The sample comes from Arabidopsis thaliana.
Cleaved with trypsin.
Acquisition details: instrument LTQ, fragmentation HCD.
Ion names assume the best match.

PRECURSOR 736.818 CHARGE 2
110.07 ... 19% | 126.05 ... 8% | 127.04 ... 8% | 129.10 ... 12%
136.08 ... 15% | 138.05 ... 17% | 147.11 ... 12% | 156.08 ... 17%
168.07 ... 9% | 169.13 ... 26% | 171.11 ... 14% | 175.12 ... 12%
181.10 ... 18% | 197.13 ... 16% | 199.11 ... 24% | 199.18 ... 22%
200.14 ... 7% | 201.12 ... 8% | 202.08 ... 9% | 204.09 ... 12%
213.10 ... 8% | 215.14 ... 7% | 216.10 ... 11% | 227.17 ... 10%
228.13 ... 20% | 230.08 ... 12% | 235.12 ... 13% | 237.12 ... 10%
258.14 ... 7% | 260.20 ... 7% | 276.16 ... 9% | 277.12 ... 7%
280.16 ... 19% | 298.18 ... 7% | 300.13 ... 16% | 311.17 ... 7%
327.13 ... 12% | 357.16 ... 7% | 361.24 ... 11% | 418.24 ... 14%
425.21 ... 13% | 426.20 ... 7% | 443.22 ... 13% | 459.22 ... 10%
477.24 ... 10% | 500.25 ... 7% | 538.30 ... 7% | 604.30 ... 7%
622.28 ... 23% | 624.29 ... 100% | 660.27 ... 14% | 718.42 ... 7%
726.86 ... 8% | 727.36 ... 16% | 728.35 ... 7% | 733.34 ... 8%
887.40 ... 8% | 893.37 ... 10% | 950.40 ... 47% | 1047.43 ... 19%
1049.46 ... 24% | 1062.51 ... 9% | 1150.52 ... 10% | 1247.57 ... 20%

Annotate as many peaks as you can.
y1 (156.08); y2 (213.10); y3 (300.13); y5 (500.25); y6 (660.27); y8 (887.40); y9 (1047.43); y11++ (622.28); b2 (230.08); b3 (327.13); b4 (426.20); a2 (202.08); immonium H (110.07)

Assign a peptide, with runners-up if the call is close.
1. NDPVC[+57.0215]NIC[+57.0215]SISGH | 0.99